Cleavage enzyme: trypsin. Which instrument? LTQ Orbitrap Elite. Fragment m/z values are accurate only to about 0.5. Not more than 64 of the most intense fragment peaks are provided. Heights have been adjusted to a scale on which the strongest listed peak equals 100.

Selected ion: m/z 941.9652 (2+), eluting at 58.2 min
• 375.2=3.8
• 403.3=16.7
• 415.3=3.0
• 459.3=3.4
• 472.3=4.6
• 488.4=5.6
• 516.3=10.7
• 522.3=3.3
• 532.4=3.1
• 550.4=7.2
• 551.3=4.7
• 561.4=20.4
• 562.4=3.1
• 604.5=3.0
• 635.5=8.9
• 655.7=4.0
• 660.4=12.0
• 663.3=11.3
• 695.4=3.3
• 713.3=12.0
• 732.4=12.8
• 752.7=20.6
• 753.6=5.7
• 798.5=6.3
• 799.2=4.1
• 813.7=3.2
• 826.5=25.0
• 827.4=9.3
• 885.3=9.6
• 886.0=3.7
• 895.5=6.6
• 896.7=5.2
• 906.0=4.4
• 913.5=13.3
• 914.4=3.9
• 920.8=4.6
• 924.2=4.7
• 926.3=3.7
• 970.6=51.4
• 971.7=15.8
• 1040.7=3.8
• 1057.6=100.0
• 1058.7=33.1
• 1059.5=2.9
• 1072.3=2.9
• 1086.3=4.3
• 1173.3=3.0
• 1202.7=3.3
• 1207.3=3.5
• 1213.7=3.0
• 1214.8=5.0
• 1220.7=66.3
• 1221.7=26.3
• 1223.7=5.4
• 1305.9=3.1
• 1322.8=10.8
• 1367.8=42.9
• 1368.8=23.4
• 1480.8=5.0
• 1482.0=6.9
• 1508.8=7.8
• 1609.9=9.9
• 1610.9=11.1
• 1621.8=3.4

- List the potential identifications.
  IC[+57.0215]EIFYSPNVVGELDK (prob. 99%)

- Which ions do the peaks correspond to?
  561.4: y5+
660.4: y6+
970.6: y9+
1057.6: y10+
1220.7: y11+
1367.8: y12+
1609.9: y14+
403.3: b3+
516.3: b4+
663.3: b5+
826.5: b6+
913.5: b7+
1223.7: b10+
1322.8: b11+
1508.8: b13+
1621.8: b14+
1040.7: y10-NH3+
1202.7: y11-H2O+
895.5: b7-H2O+
488.4: a4+
635.5: a5+
798.5: a6+
562.4: y5+ iso1
827.4: b6+ iso1
914.4: b7+ iso1
971.7: y9+ iso1
1058.7: y10+ iso1
1221.7: y11+ iso1
1368.8: y12+ iso1
1610.9: y14+ iso1

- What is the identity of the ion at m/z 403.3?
  m/z 403.3 is identified as b3+, representing the first 3 residues (ICE), charge 1+.

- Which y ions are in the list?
  y5, y6, y9, y10, y11, y12 and y14.

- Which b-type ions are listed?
  b3, b4, b5, b6, b7, b10, b11, b13 and b14.

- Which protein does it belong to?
  Large ribosomal subunit protein bL21m (Tb07.5F10.440, Q57UP4), residues 124 to 139.